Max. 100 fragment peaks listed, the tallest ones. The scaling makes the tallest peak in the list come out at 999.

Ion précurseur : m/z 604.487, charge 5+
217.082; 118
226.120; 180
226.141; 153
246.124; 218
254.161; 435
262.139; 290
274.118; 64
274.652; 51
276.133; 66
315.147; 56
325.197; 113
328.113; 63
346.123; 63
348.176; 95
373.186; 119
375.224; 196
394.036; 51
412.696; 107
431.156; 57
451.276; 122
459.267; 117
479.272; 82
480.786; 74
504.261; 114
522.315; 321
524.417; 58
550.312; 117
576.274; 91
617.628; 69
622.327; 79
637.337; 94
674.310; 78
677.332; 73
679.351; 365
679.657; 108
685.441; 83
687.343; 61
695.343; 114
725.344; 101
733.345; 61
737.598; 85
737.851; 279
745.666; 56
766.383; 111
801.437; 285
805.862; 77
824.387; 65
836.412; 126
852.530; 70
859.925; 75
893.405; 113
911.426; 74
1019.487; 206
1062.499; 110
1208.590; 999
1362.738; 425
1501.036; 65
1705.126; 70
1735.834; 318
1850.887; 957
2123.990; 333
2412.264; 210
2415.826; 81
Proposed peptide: APRPQSEESWDEEDKRNYPSLELDK
ID confidence: near certain
Molecular formula: C129H196N36O48 | Calculated monoisotopic mass: 3017.4003 Da | Protein's organism: Homo sapiens | Precursor neutral mass: 3017.399 Da | Order taken from the database: A1-R3, P4-Q5, E12-D14, K15-Y18, P19-L21, D24-K25
Matched peaks:
- y2+, 262.14
- b3+, 325.20
- internal-SEE-H2O, 328.11
- internal-SEE, 346.12
- y3+, 375.22
- internal-WDE, 431.16
- internal-PRPQ, 479.27
- y4+, 504.26
- a5+, 522.32
- b5+, 550.31
- y15+++, 617.63
- b6+, 637.34
- y16+++, 679.66
- internal-PRPQSE, 695.34
- b7+, 766.38
- y7+, 801.44
- y14-NH3++, 859.93
- y17++, 1062.50
- y11+, 1362.74
- y14+, 1735.83
- y15+, 1850.89
- y17+, 2123.99

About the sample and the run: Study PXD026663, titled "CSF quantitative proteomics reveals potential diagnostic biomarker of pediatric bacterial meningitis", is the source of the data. Species sampled: Homo sapiens. Conditions of this sample: material: cerebrospinal fluid. Digestion was done with trypsin. For these measurements the instrument was Q Exactive. Peaks come from MaxQuant's processed lists, in which most multiply charged fragments are given as 1+.